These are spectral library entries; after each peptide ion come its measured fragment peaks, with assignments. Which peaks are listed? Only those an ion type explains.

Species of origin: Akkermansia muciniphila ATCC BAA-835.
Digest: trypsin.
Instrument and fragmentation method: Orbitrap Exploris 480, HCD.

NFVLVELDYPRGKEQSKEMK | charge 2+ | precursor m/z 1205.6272
{1197.1210, 1.00} "parent-NH3++"
{361.1866, 0.77} "b3"
{474.2704, 0.48} "b4"
{1480.7572, 0.45} "y12"
{262.1184, 0.45} "b2"
{1133.0725, 0.38} "b19++ isotope"
{1196.6191, 0.31} "parent-H2O++"
{1058.5469, 0.25} "b18-NH3++"
{1132.5773, 0.25} "b19++"
{1317.6951, 0.23} "y11"
{930.4938, 0.21} "b8"
{573.3401, 0.21} "b5"
{1067.0608, 0.21} "b18++"
{234.1234, 0.20} "a2"
{702.3804, 0.17} "b6"
{1025.5363, 0.16} "y17++"
{1002.5336, 0.14} "b17++"
{1837.9229, 0.12} "y15"
{740.8817, 0.12} "y12++"
{622.3220, 0.12} "y5"
{407.1947, 0.11} "y3"
{1595.7798, 0.11} "y13"
{968.9915, 0.09} "y16++"
{750.3816, 0.09} "y6"
{389.1847, 0.09} "y3-H2O"
{1708.8704, 0.08} "y14"
{535.2896, 0.08} "y4"
Estimated confidence: 0.99

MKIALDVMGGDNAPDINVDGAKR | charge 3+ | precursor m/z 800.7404
{1084.5752, 1.00} "y10"
{542.7910, 0.58} "y10++"
{759.4126, 0.37} "y7"
{431.2727, 0.28} "y4"
{546.2974, 0.24} "y5"
{260.1427, 0.22} "b2"
{872.4977, 0.20} "y8"
{1071.0430, 0.20} "y21++"
{1014.4976, 0.20} "y20++"
{373.2269, 0.18} "b3"
{1316.6371, 0.15} "b13"
{987.5227, 0.15} "y9"
{645.3721, 0.15} "y6"
{771.4440, 0.13} "b7"
{815.3866, 0.13} "y16++"
{213.0869, 0.12} "internal PD"
{922.4357, 0.12} "y18++"
{978.9753, 0.11} "y19++"
{175.1189, 0.11} "y1"
{557.3503, 0.10} "b5"
{444.2646, 0.10} "b4"
{749.8671, 0.10} "y15++"
{902.4847, 0.09} "b8"
{104.0528, 0.09} "immonium M"
{1131.5529, 0.09} "b11"
{864.9243, 0.09} "y17++"
{436.7512, 0.08} "y8++"
{1067.5548, 0.08} "y10-NH3"
{672.3757, 0.07} "b6"
{1155.6123, 0.07} "y11"
{658.8201, 0.07} "b13++"
{534.2797, 0.07} "y10-NH3++"
{399.2236, 0.06} "internal ALDV"
{578.3121, 0.06} "y11++"
{1269.6544, 0.06} "y12"
{1498.7249, 0.06} "y15"
Estimated confidence: 0.99

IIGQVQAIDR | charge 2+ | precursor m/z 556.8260
{886.4738, 1.00} "y8"
{199.1805, 0.46} "a2"
{701.3932, 0.23} "y6"
{602.3244, 0.20} "y5"
{227.1752, 0.15} "b2"
{175.1191, 0.14} "y1"
{999.5564, 0.12} "y9"
{474.2657, 0.09} "y4"
{869.4457, 0.07} "y8-NH3"
Estimated confidence: 0.99

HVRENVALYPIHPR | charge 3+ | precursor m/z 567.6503
{619.3672, 1.00} "y5"
{403.7167, 0.61} "b7++"
{136.0755, 0.42} "immonium Y"
{919.5105, 0.33} "b8"
{782.4324, 0.32} "y6"
{460.2591, 0.31} "b8++"
{806.4263, 0.30} "b7"
{368.1983, 0.23} "b6++"
{310.1870, 0.23} "y5++"
{110.0711, 0.18} "immonium H"
{895.5155, 0.17} "y7"
{409.2307, 0.13} "y3"
{1082.5743, 0.10} "b9"
{272.1715, 0.10} "y2"
{891.5178, 0.09} "a8"
{522.3163, 0.08} "y4"
{735.3853, 0.08} "b6"
{636.3225, 0.08} "b5"
{391.7195, 0.08} "y6++"
{318.6642, 0.07} "b5++"
{541.7897, 0.07} "b9++"
{966.5480, 0.06} "y8"
{175.1191, 0.06} "y1"
{1054.5754, 0.06} "a9"
Estimated confidence: 0.99

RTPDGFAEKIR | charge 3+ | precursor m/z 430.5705
{527.2556, 1.00} "b5"
{120.0807, 0.88} "immonium F"
{616.3773, 0.75} "y5"
{545.3405, 0.64} "y4"
{674.3251, 0.45} "b6"
{416.2977, 0.37} "y3"
{470.2347, 0.30} "b4"
{308.6924, 0.18} "y5++"
{410.7373, 0.16} "y7++"
{288.2029, 0.15} "y2"
{175.1188, 0.15} "y1"
{646.3301, 0.15} "a6"
{745.3615, 0.14} "b7"
{424.8996, 0.12} "parent-H2O+++ isotope"
{424.5665, 0.11} "parent-H2O+++"
{102.0547, 0.10} "immonium E"
{264.1687, 0.09} "y4-H2O++"
{258.1557, 0.08} "b2"
{382.2256, 0.07} "y6++"
{717.3640, 0.07} "a7"
{874.4003, 0.06} "b8"
{599.3511, 0.05} "y5-NH3"
{763.4423, 0.04} "y6"
{499.2614, 0.04} "a5"
{598.3654, 0.04} "y5-H2O"
{516.7763, 0.04} "y9++"
{235.6222, 0.04} "b4++"
{820.4649, 0.03} "y7"
Estimated confidence: 0.99